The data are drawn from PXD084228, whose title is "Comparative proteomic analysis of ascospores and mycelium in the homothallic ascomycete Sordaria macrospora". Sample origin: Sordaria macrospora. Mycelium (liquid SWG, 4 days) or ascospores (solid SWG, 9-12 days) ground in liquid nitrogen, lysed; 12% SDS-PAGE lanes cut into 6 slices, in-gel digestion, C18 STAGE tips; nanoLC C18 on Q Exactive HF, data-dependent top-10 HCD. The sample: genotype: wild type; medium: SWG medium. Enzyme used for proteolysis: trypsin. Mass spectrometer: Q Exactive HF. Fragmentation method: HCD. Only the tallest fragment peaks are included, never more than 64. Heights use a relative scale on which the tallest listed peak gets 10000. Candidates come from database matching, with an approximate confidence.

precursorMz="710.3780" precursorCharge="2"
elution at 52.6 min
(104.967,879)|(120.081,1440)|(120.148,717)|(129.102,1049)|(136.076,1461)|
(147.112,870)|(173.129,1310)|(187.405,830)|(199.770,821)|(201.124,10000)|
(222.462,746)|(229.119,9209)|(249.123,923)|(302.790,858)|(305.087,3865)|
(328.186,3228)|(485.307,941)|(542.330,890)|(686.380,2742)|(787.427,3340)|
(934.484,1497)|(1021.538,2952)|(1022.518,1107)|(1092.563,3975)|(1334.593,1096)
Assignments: 120.081 is Imm-F, 129.102 is y1-H2O, 147.112 is y1, 201.124 is a2, 229.119 is b2, 249.123 is int FT, 328.186 is b3, 485.307 is y4, 542.330 is y5, 686.380 is y7, 787.427 is y8, 1021.538 is y10, 1092.563 is y11
Possible identities:
#1 DLVASFTGSGPQLK (confidence 99%)
Modifications: none | Share of listed intensity explained: 73% | Taxon: Sordaria macrospora | Precursor neutral mass: 1418.741 Da | Order not fixed by the main ion series: D1-L2, S5-F6, G8-S9, P11-L13